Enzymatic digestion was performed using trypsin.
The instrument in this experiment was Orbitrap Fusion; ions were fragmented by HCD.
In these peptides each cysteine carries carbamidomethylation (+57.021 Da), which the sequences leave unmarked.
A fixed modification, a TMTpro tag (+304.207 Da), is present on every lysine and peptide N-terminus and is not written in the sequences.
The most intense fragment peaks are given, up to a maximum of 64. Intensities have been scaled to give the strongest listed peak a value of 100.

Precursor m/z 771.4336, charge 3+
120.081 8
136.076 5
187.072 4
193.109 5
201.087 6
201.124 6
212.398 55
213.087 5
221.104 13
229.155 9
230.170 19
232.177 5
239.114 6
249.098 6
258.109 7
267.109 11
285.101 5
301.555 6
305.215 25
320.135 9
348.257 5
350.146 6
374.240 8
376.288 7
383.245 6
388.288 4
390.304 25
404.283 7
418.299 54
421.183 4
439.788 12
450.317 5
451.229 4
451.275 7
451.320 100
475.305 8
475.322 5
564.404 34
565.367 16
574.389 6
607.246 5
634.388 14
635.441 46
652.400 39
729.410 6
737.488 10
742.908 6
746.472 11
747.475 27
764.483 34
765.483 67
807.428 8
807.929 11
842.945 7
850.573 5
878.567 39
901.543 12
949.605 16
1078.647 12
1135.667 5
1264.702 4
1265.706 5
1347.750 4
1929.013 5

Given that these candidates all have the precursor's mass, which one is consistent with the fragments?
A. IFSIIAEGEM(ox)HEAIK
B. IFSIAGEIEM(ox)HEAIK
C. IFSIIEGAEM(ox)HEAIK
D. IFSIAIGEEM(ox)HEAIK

IFSIIAEGEM(ox)HEAIK, listed as A.

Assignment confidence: 99%
Identified fragments:
451.320	y1
564.404	y2
635.441	y3
764.483	y4
901.543	y5
451.275	y5(2+)
418.299	b1
565.367	b2
652.400	b3
765.483	b4
878.567	b5
949.605	b6
1078.647	b7
1135.667	b8
1264.702	b9
746.472	y4-H2O
634.388	b3-H2O
747.475	b4-H2O
1347.750	b10-CH4SO
390.304	a1
737.488	a4
850.573	a5
187.072	EG internal
201.087	AE internal
201.124	SI internal
239.114	HE-CO internal
249.098	HE-H2O internal
258.109	AEG internal
267.109	HE internal
285.101	M(ox)H internal
451.229	HEAI internal
120.081	Imm-F
305.215	intact tag
1265.706	b9 13C